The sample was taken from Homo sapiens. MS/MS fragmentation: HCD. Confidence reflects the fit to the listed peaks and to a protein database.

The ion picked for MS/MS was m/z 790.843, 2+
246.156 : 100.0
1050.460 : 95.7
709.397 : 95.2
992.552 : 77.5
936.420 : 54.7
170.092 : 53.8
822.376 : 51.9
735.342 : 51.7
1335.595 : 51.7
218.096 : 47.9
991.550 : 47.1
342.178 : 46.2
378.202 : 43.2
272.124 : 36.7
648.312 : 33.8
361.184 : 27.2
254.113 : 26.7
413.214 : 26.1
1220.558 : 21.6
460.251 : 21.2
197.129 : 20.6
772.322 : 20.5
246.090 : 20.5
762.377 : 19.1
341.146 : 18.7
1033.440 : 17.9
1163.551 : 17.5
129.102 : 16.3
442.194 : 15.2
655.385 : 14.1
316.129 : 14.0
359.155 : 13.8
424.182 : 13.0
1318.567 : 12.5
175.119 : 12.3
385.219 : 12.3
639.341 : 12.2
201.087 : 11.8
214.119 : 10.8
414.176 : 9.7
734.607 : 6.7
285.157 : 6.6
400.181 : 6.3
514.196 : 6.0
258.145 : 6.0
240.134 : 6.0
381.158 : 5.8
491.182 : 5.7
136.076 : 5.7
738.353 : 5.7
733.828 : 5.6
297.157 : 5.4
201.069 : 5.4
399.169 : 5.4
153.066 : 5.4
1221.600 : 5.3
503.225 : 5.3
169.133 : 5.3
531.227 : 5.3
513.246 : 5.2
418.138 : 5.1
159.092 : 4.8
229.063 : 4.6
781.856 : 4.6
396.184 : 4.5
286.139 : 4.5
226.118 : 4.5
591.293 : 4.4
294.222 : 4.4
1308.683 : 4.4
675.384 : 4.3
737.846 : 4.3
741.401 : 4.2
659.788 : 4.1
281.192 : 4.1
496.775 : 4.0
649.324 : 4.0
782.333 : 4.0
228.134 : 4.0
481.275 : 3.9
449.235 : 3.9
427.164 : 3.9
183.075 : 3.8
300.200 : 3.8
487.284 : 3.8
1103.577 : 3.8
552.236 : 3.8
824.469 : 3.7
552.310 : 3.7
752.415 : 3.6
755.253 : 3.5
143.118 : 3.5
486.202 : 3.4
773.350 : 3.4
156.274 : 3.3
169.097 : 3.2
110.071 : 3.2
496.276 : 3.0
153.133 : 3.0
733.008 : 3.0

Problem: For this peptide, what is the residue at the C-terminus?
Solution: Arginine, R.

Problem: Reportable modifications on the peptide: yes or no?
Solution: Affirmative: deamidation on N3.

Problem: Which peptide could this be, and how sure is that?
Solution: NMN(deam)GINNSSGMVDAR (firm)

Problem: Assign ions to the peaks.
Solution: 175.119 (y1), 218.096 (a2), 228.134 (internal-IN), 229.063 (b2-NH3), 246.090 (b2), 246.156 (y2), 285.157 (internal-GIN), 286.139 (internal-N(deam)GI), 342.178 (internal-INN), 361.184 (y3), 400.181 (internal-N(deam)GIN), 418.138 (b4), 460.251 (y4), 503.225 (a5), 514.196 (b5-NH3), 531.227 (b5), 591.293 (y5), 648.312 (y6), 659.788 (y13-NH3^2), 733.828 (y14^2), 735.342 (y7), 782.333 (precursor-NH3^2), 822.376 (y8), 936.420 (y9), 1033.440 (y10-NH3), 1050.460 (y10), 1163.551 (y11), 1220.558 (y12), 1318.567 (y13-NH3), 1335.595 (y13)

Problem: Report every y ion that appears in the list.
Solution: y1, y2, y3, y4, y5, y6, y7, y8, y9, y10, y11, y12, y13 and y14.

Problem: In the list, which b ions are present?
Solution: b2, b4 and b5.

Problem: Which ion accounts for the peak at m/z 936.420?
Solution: The ion observed at m/z 936.420 is y9. It represents the last 9 residues (NSSGMVDAR), charge 1+.